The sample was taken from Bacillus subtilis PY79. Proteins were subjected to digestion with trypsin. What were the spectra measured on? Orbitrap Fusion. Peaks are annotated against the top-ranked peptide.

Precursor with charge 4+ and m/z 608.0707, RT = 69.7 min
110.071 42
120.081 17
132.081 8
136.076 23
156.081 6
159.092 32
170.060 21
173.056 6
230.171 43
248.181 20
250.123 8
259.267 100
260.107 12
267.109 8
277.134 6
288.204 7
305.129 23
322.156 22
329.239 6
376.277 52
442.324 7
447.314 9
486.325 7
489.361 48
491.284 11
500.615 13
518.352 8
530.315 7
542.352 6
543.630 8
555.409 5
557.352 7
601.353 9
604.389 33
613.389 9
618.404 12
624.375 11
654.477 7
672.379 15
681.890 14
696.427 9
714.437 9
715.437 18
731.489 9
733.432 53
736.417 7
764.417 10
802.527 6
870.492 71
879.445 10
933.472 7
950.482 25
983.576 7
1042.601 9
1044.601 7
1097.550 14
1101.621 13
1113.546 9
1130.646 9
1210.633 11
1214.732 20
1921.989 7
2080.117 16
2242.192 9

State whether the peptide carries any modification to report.
Modified: yes (a TMT 6/10/11-plex tag on K5 and a TMT 6/10/11-plex tag on K16).

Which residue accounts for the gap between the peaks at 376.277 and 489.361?
That is a gap of 113.084, so it matches leucine or isoleucine (L/I) (residue mass 113.084).

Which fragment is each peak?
{"110.071": "Imm-H", "120.081": "Imm-F", "136.076": "Imm-Y", "159.092": "Imm-W", "230.171": "intact tag", "267.109": "int HE", "322.156": "a2", "376.277": "y1", "486.325": "int AGK[+229.1629]", "489.361": "y2", "530.315": "int GK[+229.1629]D", "601.353": "int AGK[+229.1629]D", "604.389": "y3", "733.432": "y4", "870.492": "y5", "933.472": "b6-NH3", "983.576": "y6", "1130.646": "y7", "2080.117": "y14"}

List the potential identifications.
WYAGK[+229.1629]DYADFLHEDLK[+229.1629]
Certainty: 0.99